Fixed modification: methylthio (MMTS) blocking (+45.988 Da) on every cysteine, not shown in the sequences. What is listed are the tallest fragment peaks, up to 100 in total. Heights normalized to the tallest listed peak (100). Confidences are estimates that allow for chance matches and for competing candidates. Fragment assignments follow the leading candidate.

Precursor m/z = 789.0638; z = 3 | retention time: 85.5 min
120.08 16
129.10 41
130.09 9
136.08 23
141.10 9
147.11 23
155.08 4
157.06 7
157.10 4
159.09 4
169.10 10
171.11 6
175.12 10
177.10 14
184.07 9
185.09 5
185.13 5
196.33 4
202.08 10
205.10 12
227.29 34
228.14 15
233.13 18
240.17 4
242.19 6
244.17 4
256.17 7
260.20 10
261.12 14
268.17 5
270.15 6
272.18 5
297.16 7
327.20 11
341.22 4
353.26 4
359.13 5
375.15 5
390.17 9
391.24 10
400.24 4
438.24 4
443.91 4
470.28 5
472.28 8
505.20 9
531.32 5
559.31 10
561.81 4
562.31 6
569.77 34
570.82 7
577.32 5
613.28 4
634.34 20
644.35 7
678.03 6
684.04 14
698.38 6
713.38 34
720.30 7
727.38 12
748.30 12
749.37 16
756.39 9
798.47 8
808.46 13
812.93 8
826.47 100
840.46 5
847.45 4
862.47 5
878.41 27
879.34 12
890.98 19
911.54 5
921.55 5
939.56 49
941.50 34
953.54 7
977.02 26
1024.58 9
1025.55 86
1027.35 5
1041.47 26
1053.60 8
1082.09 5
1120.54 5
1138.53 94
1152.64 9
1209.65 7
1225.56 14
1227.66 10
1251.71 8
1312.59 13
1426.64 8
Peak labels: 147.11 -> y1+, 260.20 -> y2+, 391.24 -> y3+, 577.32 -> y4+, 634.34 -> y5+, 749.37 -> y6+, 878.41 -> y7+, 1041.47 -> y8+, 1138.53 -> y9+, 569.77 -> y9++, 1225.56 -> y10+, 613.28 -> y10++, 1312.59 -> y11+, 1426.64 -> y12+, 242.19 -> b2+, 472.28 -> b4+, 559.31 -> b5+, 713.38 -> b7+, 826.47 -> b8+, 939.56 -> b9+, 470.28 -> b9++, 1053.60 -> b10+, 570.82 -> b11++, 1227.66 -> b12+, 129.10 -> y1-H2O+, 130.09 -> y1-NH3+, 808.46 -> b8-H2O+, 921.55 -> b9-H2O+, 561.81 -> b11-H2O++, 1209.65 -> b12-H2O+, 531.32 -> a5+, 798.47 -> a8+, 155.08 -> internal PG, 157.10 -> internal SP-CO, 171.11 -> internal GL, 184.07 -> internal NS-H2O, 185.09 -> internal SP, 202.08 -> internal NS, 228.14 -> internal IN, 233.13 -> internal PY-CO, 261.12 -> internal PY, 268.17 -> internal PGL, 341.22 -> internal LIN, 359.13 -> internal DGW, 375.15 -> internal GWM, 390.17 -> internal PYE, 505.20 -> internal PYED, 748.30 -> internal PYEDGW, 136.08 -> immonium Y, 159.09 -> immonium W
Candidate: KLTESPGLINSSPYEDGWMIK
Assignment confidence: 99%
Also possible: none in contention
PTMs: none
Bond coverage: 17 of 20
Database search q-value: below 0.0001
Measured neutral mass: 2364.170 Da
Order not fixed by the main ion series: K1-L2, T3-E4, P6-G7

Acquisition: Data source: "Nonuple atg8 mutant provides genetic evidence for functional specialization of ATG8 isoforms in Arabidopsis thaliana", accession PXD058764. Species: Arabidopsis thaliana. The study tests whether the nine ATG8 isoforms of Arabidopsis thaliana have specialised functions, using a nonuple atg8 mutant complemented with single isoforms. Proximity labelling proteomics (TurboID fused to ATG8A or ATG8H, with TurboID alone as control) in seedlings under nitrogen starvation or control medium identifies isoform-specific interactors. Conditions of this sample: strain: Col-0; material: seedlings, 7-day-old; extract: streptavidin pull-down of biotinylated proteins, on-bead trypsin digest. The proteins were cleaved with trypsin. MS/MS on Orbitrap Exploris 480, fragmentation by HCD.